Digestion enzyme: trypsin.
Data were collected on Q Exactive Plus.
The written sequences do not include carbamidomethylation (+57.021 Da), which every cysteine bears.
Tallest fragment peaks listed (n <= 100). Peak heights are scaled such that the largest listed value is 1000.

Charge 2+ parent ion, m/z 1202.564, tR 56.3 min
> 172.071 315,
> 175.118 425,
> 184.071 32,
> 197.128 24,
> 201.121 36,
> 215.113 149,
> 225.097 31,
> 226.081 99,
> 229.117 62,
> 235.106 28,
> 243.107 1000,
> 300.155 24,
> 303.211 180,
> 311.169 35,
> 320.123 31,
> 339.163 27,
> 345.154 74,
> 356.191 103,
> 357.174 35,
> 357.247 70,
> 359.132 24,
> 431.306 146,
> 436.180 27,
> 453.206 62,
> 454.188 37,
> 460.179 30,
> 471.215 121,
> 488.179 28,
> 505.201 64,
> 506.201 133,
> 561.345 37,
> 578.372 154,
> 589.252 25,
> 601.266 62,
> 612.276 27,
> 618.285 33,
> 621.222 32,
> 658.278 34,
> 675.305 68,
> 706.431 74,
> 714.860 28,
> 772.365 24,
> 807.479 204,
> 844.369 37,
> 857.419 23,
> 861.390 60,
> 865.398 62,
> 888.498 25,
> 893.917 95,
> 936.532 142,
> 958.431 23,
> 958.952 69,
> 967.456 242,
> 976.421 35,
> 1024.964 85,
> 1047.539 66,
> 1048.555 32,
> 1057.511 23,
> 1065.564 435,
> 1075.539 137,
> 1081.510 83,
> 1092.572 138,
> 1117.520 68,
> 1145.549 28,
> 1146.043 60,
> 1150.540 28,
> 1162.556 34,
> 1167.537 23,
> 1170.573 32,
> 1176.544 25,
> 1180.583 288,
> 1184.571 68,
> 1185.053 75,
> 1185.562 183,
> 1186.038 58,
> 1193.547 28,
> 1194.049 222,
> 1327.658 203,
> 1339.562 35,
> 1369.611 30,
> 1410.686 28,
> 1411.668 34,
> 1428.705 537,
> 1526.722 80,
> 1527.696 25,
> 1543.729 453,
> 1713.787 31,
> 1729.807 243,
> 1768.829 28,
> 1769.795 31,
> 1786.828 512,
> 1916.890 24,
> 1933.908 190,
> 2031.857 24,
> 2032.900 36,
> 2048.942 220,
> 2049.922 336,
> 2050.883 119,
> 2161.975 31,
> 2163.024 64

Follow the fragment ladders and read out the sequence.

The precursor ion (m/z 1202.564, charge 2+) has a neutral mass of 2403.113 Da.

y-ion series, C-terminus onward, starting at 19.018 (water plus a proton):
y1 175.118: +156.100 = R
y2 303.211: +128.093 = K
y3 431.306: +128.095 = K
y4 578.372: +147.066 = F
y5 706.431: +128.059 = Q
y6 807.479: +101.048 = T
y7 936.532: +129.053 = E
y8 1065.564: +129.032 = E
y9 1180.583: +115.019 = D
y10 1327.658: +147.075 = F
y11 1428.705: +101.047 = T
y12 1543.729: +115.024 = D
y13 1729.807: +186.078 = W
y14 1786.828: +57.021 = G
y15 1933.908: +147.080 = F
y16 2048.942: +115.034 = D
MH+ exceeds the last y ion by 355.18, corresponding to a gap, left open

b ladder as read from the N-terminus, with a proton (1.007) as the base:
b2 172.071: +171.064 = a gap consistent with G + N
b3 243.107: +71.036 = A
b4 356.191: +113.084 = L/I
b5 471.215: +115.024 = D
b6 618.285: +147.070 = F
b7 675.305: +57.020 = G
b8 861.390: +186.085 = W
b9 976.421: +115.031 = D
b(n) 1339.562: +363.141 = a gap, left open

That gives {171.064}ALDFGWDTFDEETQFKKR; these steps do not settle the rest. Mass does not tell L from I, so L stands for either.

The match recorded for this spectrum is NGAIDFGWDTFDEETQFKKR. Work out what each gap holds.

171.064: NG, 171.064 by calculation
The peptide's calculated mass is 2403.113 Da.

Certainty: confident
Annotated peaks:
  175.118 y1 +R
  303.211 y2 +K
  431.306 y3 +K
  578.372 y4 +F
  706.431 y5 +Q
  807.479 y6 +T
  936.532 y7 +E
  1065.564 y8 +E
  1180.583 y9 +D
  1327.658 y10 +F
  1428.705 y11 +T
  714.860 y11²⁺
  1543.729 y12 +D
  772.365 y12²⁺
  1729.807 y13 +W
  865.398 y13²⁺
  1786.828 y14 +G
  893.917 y14²⁺
  1933.908 y15 +F
  967.456 y15²⁺
  2048.942 y16 +D
  1024.964 y16²⁺
  1081.510 y17²⁺ +I
  1145.549 y19²⁺ +GA
  172.071 b2 +NG
  243.107 b3 +A
  356.191 b4 +I
  471.215 b5 +D
  618.285 b6 +F
  675.305 b7 +G
  861.390 b8 +W
  976.421 b9 +D
  1339.562 b12 +TFD
  561.345 y4-NH3
  1047.539 y8-H2O
  1410.686 y11-H2O
  1411.668 y11-NH3
  1526.722 y12-NH3
  1768.829 y14-H2O
  1769.795 y14-NH3
  1916.890 y15-NH3
  958.952 y15-NH3²⁺
  225.097 b3-H2O
  226.081 b3-NH3
  339.163 b4-NH3
  453.206 b5-H2O
  454.188 b5-NH3
  601.266 b6-NH3
  658.278 b7-NH3
  844.369 b8-NH3
  215.113 a3
  1193.547 precursor-H2O²⁺
  1194.049 precursor-NH3²⁺
  201.121 int. ID-CO
  229.117 int. ID
  300.155 int. AID
  320.123 int. DFG
  357.174 int. GAID
  359.132 int. GWD
  460.179 int. GWDT
  506.201 int. DFGW
  1146.043 y19²⁺+i